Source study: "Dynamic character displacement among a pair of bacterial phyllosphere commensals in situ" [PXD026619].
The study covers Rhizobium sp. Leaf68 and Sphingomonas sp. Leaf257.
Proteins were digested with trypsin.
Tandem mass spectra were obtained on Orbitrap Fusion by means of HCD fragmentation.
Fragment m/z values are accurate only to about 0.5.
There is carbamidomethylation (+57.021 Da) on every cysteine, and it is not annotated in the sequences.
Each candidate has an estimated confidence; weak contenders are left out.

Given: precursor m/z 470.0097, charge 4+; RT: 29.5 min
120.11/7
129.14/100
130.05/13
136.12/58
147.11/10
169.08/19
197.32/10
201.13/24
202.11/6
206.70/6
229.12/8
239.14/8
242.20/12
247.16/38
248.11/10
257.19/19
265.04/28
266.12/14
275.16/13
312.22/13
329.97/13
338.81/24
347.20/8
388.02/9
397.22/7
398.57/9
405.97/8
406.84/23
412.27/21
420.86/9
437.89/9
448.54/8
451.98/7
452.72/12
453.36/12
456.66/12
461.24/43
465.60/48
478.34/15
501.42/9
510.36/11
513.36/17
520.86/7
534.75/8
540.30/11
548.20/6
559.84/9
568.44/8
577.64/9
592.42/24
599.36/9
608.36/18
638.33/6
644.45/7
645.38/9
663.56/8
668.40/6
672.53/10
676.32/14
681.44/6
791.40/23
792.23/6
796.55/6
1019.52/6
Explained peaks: 129.14: y1-18, 136.12: Y immonium, 465.60: prec-18^4, 265.04: a2, 338.81: y5^2, 592.42: b10-18^2, 791.40: y6, 412.27: y3, 257.19: y2-18 or y4^2, 608.36: y10^2, 513.36: y4, 478.34: b8-18^2, 676.32: y5, 275.16: y2, 452.72: y7^2, 510.36: y8^2, 147.11: y1, 672.53: y11^2, 420.86: b7-18^2, 559.84: y9^2, 501.42: y8-18^2, 599.36: y10-18^2, 645.38: b5-17, 448.54: y11^3, 663.56: y11-18^2, 644.45: b5-18, 206.70: y3^2, 792.23: y6 isotope, 1019.52: y8
Best hit: EYLKKPVDIDYTHKK, 99%
Modified residues: none | Chemical formula: C87H137N21O25 | Intensity explained: 57% | Bonds covered: 11 of 14 | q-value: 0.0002 | Protein: Elongation factor G (fusA, A0A147J999) | Neutral mass: 1876.010 Da